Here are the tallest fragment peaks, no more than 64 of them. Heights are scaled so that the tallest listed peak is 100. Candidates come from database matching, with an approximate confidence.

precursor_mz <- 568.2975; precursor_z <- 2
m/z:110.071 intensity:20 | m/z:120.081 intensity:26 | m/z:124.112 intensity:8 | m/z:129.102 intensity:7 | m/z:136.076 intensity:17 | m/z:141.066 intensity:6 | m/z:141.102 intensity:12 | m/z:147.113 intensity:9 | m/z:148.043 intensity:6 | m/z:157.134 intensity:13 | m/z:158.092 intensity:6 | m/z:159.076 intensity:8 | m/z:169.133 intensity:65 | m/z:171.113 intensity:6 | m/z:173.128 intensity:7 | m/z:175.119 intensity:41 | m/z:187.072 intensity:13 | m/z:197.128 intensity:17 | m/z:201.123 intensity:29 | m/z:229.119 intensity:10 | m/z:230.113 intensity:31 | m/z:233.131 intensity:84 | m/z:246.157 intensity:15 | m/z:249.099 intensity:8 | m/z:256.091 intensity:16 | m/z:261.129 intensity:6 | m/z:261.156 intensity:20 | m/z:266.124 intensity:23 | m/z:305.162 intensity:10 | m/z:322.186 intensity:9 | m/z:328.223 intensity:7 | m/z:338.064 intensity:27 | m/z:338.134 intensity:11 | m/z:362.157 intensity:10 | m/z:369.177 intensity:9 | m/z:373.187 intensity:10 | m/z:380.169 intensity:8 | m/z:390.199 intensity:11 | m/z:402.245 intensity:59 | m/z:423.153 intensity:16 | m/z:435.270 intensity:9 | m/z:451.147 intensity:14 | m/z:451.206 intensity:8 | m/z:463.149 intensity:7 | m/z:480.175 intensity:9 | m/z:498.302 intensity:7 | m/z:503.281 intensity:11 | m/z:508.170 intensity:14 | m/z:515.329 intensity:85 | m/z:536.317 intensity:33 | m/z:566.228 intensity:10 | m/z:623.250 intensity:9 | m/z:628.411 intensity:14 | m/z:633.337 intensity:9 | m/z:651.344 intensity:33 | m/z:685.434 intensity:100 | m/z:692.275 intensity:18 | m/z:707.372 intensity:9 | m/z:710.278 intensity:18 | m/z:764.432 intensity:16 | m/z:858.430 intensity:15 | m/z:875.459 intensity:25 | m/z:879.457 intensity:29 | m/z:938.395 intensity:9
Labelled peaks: y1-NH3 at 158.09, a2 at 159.08, y1 at 175.12, b2 at 187.07, y2 at 246.16, b3 at 338.06, y4 at 402.25, a4 at 423.15, b4 at 451.15, a5 at 480.18, y5-NH3 at 498.30, b5 at 508.17, y5 at 515.33, y6 at 628.41, y7 at 685.43
ID: ADC(triox)LGIIGVAR, fairly high, 90%
PTMs: trioxidation on C3
Theoretical neutral mass: 1134.5703 Da
Mass error: +8.9 ppm
Cleavages seen: 8 of 10
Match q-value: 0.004

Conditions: Digestion enzyme: trypsin. Setup: Q Exactive, HCD.